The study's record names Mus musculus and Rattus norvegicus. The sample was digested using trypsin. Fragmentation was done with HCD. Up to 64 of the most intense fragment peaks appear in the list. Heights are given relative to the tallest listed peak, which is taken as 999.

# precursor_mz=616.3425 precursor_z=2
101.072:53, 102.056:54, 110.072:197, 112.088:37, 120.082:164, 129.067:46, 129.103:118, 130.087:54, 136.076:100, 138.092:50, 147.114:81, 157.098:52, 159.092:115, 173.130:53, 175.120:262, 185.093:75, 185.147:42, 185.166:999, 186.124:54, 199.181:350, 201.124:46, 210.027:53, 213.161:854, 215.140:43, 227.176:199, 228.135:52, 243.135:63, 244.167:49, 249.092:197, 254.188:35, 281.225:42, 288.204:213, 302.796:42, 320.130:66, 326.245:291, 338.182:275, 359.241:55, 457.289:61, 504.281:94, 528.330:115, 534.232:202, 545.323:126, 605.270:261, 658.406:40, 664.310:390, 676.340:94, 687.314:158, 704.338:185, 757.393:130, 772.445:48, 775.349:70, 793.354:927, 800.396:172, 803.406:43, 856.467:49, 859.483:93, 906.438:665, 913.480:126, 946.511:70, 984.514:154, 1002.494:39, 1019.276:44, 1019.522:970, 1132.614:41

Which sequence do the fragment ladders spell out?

From precursor m/z 616.3425 and charge 2+, the neutral mass comes to 1230.670 Da.

We read the y series from the C-terminus, starting from water plus a proton (19.018):
y1 175.120: +156.102 = R
y2 288.204: +113.084 = L/I
y4 504.281: +216.077 = a gap that may be D + T, or E + S (this step gives no order)
y5 664.310: +160.029 = C(+57.02)
y6 793.354: +129.044 = E
y7 906.438: +113.084 = L/I
y8 1019.522: +113.084 = L/I
y9 1132.614: +113.092 = L/I
From the last y ion to the intact peptide (MH+): 99.06 = V

b series, read from the N-terminus, beginning at a proton (1.007):
b2 213.161: +212.154 = a gap that may be L/I + V (this step gives no order)
b3 326.245: +113.084 = L/I

Result: VLLLEC(cam)<gap 216.077>LR, incomplete where a mass is shown. Any L could be I.

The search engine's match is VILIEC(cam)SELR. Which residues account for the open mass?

216.077 Da is SE, whose residues add up to 216.075.
Whole peptide: calculated 1230.664 Da, measured 1230.670.

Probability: 99%
Identified fragments: 185.166 [a2]; 1019.522 [y8]; 793.354 [y6]; 213.161 [b2]; 906.438 [y7]; 664.310 [y5]; 199.181 [internal IL-CO]; 326.245 [b3]; 175.120 [y1]; 288.204 [y2]; 227.176 [internal IL]; 504.281 [y4]; 775.349 [y6-H2O]; 243.135 [internal IE]; 102.056 [imm E]; 215.140 [internal IE-CO]; 1132.614 [y9]; 1002.494 [y8-NH3]; 112.088 [imm R-NH3]
Further peaks fit a co-eluting peptide: M(ox)TAIIFSDYR/2 at m/z 616.81, with 249.092 [b2]; 320.130 [b3]; 338.182 [y2]; 687.314 [y5]; 800.396 [y6]; 913.480 [y7]; 984.514 [y8]